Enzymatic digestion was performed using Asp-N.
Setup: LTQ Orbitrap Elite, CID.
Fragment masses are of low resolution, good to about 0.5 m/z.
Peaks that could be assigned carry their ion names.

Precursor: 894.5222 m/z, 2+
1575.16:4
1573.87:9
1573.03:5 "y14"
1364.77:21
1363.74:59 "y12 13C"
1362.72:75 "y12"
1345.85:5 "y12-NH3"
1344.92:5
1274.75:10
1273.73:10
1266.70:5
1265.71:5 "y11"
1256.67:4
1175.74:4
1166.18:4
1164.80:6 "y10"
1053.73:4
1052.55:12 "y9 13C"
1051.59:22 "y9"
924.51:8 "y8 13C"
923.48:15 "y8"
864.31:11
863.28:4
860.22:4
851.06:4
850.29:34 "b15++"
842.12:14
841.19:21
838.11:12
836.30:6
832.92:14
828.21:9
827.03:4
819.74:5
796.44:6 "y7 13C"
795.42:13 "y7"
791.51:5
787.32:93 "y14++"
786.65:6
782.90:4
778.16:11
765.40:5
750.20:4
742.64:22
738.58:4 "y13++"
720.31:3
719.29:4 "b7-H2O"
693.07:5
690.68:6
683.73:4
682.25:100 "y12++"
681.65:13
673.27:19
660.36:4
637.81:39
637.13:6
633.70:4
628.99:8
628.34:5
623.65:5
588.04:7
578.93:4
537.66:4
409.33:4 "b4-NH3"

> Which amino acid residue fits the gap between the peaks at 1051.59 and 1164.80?
A difference of 113.21 is observed; it matches leucine or isoleucine (L/I), residue mass 113.08.

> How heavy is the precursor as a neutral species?
Using (m/z − 1.00728) × 2, the mass is 1787.030 Da.

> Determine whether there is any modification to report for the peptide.
No modifications to list.

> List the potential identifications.
NTPIPTIKKRTFTTVA
Conf.: confident
Runners-up: none

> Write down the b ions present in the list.
b15.

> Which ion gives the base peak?
The ion observed at m/z 682.25 is y12++. It represents the last 12 residues (PTIKKRTFTTVA), charge 2+.